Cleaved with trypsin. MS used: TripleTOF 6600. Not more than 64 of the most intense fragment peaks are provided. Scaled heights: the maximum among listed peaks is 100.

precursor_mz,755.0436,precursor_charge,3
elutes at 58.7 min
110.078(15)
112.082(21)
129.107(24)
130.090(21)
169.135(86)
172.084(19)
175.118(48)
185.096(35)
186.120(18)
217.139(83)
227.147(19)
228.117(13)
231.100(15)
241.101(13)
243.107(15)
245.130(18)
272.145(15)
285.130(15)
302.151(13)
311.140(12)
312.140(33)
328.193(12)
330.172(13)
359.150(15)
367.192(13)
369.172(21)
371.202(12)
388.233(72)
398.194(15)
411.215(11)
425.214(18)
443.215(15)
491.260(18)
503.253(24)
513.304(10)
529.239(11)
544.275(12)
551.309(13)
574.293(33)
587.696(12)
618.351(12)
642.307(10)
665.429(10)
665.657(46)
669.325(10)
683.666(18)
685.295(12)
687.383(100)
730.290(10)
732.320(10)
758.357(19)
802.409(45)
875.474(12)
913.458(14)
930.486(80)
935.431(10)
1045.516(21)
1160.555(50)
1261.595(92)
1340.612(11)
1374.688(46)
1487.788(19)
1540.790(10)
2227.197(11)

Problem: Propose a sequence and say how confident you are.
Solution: IMTTSGGGALLTDDKDIADNVR
Reliability: 0.99
Not ruled out: none close

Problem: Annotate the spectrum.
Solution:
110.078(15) ?
112.082(21) ?
129.107(24) ?
130.090(21) ?
169.135(86) ?
172.084(19) ?
175.118(48) y1
185.096(35) ?
186.120(18) ?
217.139(83) a2
227.147(19) ?
228.117(13) ?
231.100(15) ?
241.101(13) ?
243.107(15) internal GGGA
245.130(18) b2
272.145(15) ?
285.130(15) ?
302.151(13) ?
311.140(12) ?
312.140(33) ?
328.193(12) ?
330.172(13) ?
359.150(15) ?
367.192(13) ?
369.172(21) ?
371.202(12) y3-NH3
388.233(72) y3
398.194(15) ?
411.215(11) ?
425.214(18) ?
443.215(15) ?
491.260(18) ?
503.253(24) y4
513.304(10) ?
529.239(11) ?
544.275(12) ?
551.309(13) ?
574.293(33) y5
587.696(12) ?
618.351(12) ?
642.307(10) ?
665.429(10) ?
665.657(46) ?
669.325(10) ?
683.666(18) ?
685.295(12) ?
687.383(100) y6
730.290(10) ?
732.320(10) ?
758.357(19) b9-H2O
802.409(45) y7
875.474(12) ?
913.458(14) y8-NH3
930.486(80) y8
935.431(10) ?
1045.516(21) y9
1160.555(50) y10
1261.595(92) y11
1340.612(11) ?
1374.688(46) y12
1487.788(19) y13
1540.790(10) y14-H2O
2227.197(11) ?